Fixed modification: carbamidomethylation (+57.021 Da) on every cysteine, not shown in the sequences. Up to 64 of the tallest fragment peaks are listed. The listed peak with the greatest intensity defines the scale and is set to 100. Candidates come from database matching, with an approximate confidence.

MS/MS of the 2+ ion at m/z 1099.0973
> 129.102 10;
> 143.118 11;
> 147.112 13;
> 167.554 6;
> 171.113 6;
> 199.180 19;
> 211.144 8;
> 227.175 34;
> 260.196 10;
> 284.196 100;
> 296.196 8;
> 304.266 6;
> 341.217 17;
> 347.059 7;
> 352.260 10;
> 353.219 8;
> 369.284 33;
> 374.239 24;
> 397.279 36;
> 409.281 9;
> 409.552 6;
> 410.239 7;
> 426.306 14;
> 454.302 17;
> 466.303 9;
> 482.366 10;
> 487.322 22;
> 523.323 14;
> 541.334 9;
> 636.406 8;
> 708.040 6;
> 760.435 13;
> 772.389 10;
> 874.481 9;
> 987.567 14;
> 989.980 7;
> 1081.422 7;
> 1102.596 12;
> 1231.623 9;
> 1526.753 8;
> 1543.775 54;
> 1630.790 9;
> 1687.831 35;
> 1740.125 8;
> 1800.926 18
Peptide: ILGILGSPSQEDLNCIINLK - confident, 99%
Chemical formula: C96H165N25O31S; Precursor error: -1.1 ppm; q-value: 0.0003; Species: Homo sapiens; Neutral mass: 2196.180 Da; Order taken from the database: G6-S7, P8-Q10, C15-I16
Ions assigned: 284.196 is b3+ | 1543.775 is y13+ | 397.279 is b4+ | 1687.831 is y15+ | 227.175 is b2+ | 369.284 is a4+ | 374.239 is y3+ | 487.322 is y4+ | 199.180 is a2+ | 1800.926 is y16+ | 454.302 is IINL internal | 341.217 is IIN internal | 987.567 is y8+ | 147.112 is y1+ | 760.435 is y6+ | 1102.596 is y9+ | 143.118 is LG-CO internal | 772.389 is y13++ | 129.102 is y1-H2O+ | 260.196 is y2+ | 874.481 is y7+ | 1231.623 is y10+ | 636.406 is b7-H2O+ | 1526.753 is y13-NH3+ | 171.113 is LG internal

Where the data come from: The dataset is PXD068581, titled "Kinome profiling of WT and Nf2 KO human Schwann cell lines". The sample was taken from Homo sapiens. The sample: strain: hTERT ipn02.3 2lambda Schwann cell line; material: cultured Schwann cells; genotype: NF2 knockout; clone: NF2 knockout clone 3; medium: DMEM with 10% fetal bovine serum; extract: multiplexed kinase inhibitor bead (MIB) enrichment. The digesting enzyme was trypsin. Instrument = Q Exactive HF; fragmentation = HCD.